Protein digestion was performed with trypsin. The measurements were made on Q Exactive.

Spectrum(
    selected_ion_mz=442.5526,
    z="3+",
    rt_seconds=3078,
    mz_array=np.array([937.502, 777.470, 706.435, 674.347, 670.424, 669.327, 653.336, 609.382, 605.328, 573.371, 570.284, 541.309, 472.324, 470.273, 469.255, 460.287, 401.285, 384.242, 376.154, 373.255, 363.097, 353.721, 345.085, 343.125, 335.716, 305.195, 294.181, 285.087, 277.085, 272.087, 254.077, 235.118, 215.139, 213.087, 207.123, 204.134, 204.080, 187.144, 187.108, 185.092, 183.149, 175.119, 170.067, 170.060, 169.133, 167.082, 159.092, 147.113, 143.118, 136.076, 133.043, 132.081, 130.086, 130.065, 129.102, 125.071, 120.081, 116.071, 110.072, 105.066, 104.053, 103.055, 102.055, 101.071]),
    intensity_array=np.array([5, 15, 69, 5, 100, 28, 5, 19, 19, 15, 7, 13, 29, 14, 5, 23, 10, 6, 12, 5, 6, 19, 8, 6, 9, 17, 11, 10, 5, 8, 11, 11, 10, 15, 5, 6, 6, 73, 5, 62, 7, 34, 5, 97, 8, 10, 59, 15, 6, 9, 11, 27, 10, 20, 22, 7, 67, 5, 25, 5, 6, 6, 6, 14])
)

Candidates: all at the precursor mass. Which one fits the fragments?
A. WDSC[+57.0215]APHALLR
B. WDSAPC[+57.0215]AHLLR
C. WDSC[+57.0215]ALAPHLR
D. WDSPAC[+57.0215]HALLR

A

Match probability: 0.99
Assignments: {"706.435": "y6", "159.092": "imm W", "175.119": "y1", "472.324": "y4", "110.072": "imm H", "353.721": "y6²⁺", "609.382": "y5", "305.195": "y5²⁺", "777.470": "y7", "133.043": "imm C(cam)", "401.285": "y3", "345.085": "int. DSC[+57.0215]-H2O", "570.284": "y10²⁺", "363.097": "int. DSC[+57.0215]", "469.255": "y8²⁺", "937.502": "y8"}
Likely interfering peptide: DPPLSVVR, 2+, precursor 441.76. Ions: b2 213.087, y3 373.255, y4 460.287, y5 573.371, y6 670.424